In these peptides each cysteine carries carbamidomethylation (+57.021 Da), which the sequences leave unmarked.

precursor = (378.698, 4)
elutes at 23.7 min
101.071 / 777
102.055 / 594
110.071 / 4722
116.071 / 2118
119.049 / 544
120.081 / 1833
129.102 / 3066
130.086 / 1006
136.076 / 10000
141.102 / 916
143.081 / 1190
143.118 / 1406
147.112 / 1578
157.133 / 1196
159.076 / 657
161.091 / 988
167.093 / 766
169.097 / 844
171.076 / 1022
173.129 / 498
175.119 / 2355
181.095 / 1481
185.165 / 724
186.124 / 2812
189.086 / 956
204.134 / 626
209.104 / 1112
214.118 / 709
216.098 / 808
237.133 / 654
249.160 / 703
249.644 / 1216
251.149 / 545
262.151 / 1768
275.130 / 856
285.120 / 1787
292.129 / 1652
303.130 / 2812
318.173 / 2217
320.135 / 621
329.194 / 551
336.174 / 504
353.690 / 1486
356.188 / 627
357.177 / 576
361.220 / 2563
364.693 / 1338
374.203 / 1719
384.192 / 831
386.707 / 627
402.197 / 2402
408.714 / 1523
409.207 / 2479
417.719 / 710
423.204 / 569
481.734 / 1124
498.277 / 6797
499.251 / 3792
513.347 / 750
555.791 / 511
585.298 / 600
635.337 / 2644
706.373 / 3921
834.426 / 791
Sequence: STNVIYQAHHVSR, 0.99
Modified residues: none; Formula: C65H102N22O20; Intensity explained: 69%; Backbone bonds with an ion: 11 of 12; Species: Equus caballus; Order not fixed by the main ion series: S1-T2
Assignments: 175.119 [y1 +R] | 262.151 [y2 +S] | 361.220 [y3 +V] | 498.277 [y4 +H] | 249.644 [y4²⁺] | 635.337 [y5 +H] | 318.173 [y5²⁺] | 706.373 [y6 +A] | 353.690 [y6²⁺] | 834.426 [y7 +Q] | 417.719 [y7²⁺] | 499.251 [y8²⁺ +Y] | 555.791 [y9²⁺ +I] | 189.086 [b2 +ST] | 303.130 [b3 +N] | 402.197 [b4 +V] | 408.714 [y7-H2O²⁺] | 409.207 [y7-NH3²⁺] | 171.076 [b2-H2O] | 285.120 [b3-H2O] | 384.192 [b4-H2O] | 161.091 [a2] | 374.203 [a4] | 186.124 [NV-CO internal] | 209.104 [AH internal] | 214.118 [NV internal] | 216.098 [TN internal] | 237.133 [HV internal] | 292.129 [YQ internal] | 101.071 [imm(Q)] | 110.071 [imm(H)] | 136.076 [imm(Y)]

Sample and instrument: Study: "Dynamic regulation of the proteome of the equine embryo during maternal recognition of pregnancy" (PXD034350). Organism: Equus caballus. Conditions of this sample: material: embryo (conceptus). The enzyme used for digestion was trypsin. Fragmentation: HCD; instrument: Q Exactive HF.